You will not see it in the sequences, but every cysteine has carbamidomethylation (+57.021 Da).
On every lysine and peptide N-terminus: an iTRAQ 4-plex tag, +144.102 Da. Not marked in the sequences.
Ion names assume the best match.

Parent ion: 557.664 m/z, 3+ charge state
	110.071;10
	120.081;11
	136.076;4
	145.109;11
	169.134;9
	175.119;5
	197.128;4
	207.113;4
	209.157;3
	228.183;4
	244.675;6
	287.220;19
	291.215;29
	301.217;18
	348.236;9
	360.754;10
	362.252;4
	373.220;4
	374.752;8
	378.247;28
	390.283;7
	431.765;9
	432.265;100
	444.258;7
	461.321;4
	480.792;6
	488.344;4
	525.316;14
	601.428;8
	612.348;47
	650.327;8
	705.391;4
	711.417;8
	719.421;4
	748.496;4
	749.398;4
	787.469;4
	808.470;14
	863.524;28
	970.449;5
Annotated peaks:
m/z 291.215: y1 +K
m/z 378.247: y2 +S
m/z 525.316: y3 +F
m/z 612.348: y4 +S
m/z 711.417: y5 +V
m/z 808.470: y6 +P
m/z 209.157: b1++ +K
m/z 488.344: b2 +A
m/z 244.675: b2++
m/z 601.428: b3 +L
m/z 301.217: b3++
m/z 748.496: b4 +F
m/z 374.752: b4++
m/z 863.524: b5 +D
m/z 432.265: b5++
m/z 480.792: b6++ +P
m/z 169.134: int(PV-CO)
m/z 197.128: int(PV)
m/z 120.081: imm. F
m/z 145.109: tag ion
Candidate peptides:
- KALFDPVSFSK - secure
Modified residues: only the fixed ones
Chemical formula: C71[13C]9H127N16[15N]3O19
Theoretical neutral mass: 1669.9769 Da
Backbone bonds with an ion: 10 of 10
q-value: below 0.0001
Source protein: ADP/ATP translocase 4 (Slc25a31, Q3V132)
Location: 13-23
Protein's organism: Mus musculus
Observed mass: 1669.970 Da
Residues whose order the peaks leave open: none

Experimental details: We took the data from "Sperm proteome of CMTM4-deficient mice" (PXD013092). Sample: Mus musculus. Conditions of this sample: material: sperm; itraq mix: Cmtm4 knockout and wild type. Enzyme: trypsin. Instrument used: Q Exactive.